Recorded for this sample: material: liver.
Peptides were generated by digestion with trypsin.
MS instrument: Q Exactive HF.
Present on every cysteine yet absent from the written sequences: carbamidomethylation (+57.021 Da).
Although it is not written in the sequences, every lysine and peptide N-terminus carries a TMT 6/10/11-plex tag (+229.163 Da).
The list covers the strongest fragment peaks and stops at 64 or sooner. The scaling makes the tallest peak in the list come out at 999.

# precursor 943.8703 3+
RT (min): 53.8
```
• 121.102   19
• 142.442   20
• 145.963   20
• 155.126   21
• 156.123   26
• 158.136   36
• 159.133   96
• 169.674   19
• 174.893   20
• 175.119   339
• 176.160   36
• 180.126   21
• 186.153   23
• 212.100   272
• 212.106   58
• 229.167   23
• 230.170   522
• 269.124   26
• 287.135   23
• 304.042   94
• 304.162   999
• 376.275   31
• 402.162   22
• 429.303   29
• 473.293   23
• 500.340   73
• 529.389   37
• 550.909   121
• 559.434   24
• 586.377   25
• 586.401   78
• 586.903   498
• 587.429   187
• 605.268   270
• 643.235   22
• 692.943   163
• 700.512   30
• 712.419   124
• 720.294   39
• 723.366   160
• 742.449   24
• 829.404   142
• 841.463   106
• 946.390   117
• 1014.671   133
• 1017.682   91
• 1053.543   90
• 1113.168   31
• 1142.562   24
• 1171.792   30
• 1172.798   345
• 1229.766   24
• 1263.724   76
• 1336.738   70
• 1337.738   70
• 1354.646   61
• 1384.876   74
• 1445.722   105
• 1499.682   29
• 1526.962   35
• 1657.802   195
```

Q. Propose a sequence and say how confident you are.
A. KIKDPDAAKPEDWDER (99%)

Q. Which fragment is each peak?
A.
y1: 175.119
cleaved tag: 230.170
y2-NH3: 287.135
y2: 304.162
y3-NH3: 402.162
internal-AK: 429.303
internal-KD: 473.293
internal-AAK: 500.340
b3^2+: 529.389
a1: 559.434
internal-IKD: 586.377
b4^2+: 586.903
b1: 587.429
y4: 605.268
internal-PEDWD: 643.235
b6^2+: 692.943
b2: 700.512
internal-PDAAK: 712.419
y5: 720.294
y10^2+: 723.366
y12^2+: 829.404
y7: 946.390
b12^2+: 1113.168
b4: 1172.798
b14^2+: 1263.724
b6: 1384.876
y10: 1445.722
b8: 1526.962
y12: 1657.802

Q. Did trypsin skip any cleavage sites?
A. 2, C-terminal to K1 and K3.

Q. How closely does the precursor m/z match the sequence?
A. We calculate m/z 943.8687, so the error is +1.7 ppm.

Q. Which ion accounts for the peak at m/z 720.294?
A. The signal at m/z 720.294 is annotated y5: the last 5 residues (DWDER), charge 1+.